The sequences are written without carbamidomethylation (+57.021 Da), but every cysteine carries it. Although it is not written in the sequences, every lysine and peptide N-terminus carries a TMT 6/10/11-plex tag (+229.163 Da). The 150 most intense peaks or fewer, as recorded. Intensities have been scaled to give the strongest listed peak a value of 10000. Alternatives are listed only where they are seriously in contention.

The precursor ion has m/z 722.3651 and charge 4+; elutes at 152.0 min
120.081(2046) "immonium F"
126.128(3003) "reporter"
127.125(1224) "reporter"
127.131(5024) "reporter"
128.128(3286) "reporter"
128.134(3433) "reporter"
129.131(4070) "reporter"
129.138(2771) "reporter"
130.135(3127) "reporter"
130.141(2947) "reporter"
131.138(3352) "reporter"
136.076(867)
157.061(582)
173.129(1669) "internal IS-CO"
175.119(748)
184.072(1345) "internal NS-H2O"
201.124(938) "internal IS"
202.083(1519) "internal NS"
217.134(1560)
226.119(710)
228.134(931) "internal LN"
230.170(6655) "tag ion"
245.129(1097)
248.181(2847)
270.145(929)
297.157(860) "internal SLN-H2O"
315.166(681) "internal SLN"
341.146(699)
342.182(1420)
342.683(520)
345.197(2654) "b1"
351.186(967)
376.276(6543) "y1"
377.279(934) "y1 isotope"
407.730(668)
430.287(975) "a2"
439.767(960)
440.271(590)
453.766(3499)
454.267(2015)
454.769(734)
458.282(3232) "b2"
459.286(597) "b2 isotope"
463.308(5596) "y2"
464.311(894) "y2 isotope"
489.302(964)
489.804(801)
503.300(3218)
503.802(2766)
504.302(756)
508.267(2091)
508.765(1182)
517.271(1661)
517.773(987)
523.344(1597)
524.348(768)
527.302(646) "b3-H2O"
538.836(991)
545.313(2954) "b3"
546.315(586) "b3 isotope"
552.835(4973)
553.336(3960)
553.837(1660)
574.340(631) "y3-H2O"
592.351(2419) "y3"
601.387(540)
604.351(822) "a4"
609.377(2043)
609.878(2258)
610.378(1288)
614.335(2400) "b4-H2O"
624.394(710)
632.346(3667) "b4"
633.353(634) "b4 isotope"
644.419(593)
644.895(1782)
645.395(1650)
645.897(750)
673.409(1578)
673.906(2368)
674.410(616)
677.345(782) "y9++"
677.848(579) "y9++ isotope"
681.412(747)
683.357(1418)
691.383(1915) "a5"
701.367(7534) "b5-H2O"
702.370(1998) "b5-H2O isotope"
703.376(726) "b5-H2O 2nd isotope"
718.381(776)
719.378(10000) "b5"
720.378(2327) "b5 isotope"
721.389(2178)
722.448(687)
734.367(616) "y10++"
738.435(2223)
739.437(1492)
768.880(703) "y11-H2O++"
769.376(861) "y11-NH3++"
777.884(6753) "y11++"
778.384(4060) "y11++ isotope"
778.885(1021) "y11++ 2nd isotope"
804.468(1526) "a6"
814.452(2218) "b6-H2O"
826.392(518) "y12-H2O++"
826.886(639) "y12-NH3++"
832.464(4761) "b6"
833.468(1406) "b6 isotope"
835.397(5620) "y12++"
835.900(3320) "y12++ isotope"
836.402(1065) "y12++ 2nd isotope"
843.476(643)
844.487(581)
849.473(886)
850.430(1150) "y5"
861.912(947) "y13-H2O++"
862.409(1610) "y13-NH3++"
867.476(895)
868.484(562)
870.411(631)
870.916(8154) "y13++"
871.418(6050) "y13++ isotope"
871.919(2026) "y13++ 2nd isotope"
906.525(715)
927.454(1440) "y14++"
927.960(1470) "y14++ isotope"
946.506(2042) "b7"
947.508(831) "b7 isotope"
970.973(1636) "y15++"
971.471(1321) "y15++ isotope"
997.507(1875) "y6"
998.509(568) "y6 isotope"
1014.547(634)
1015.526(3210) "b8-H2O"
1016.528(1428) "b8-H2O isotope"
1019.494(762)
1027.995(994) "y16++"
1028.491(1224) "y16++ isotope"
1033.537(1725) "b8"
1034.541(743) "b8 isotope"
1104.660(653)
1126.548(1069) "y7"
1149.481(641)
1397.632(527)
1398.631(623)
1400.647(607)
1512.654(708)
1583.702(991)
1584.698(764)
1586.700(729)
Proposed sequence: DISSSLNSLADSNAREFEEESK
How sure: very strong
Not ruled out: -
Calculated mass: 2885.4296 Da; Error: +0.6 ppm; Matched intensity: 68%; Bonds covered: 19 of 21; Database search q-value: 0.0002; Protein: Metastasis-associated protein MTA2 (MTA2, O94776); Residues: 50-71; Neutral mass: 2885.431 Da

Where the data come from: Material from Homo sapiens was analysed. Conditions of this sample: material: lung tissue; clinical group: never-smoker lung adenocarcinoma without EGFR or ALK alteration; extract: tryptic peptides, high-pH reversed-phase fraction, global proteome; fraction: 4. Proteolysis was carried out with trypsin. Instrument and fragmentation method: Q Exactive, HCD.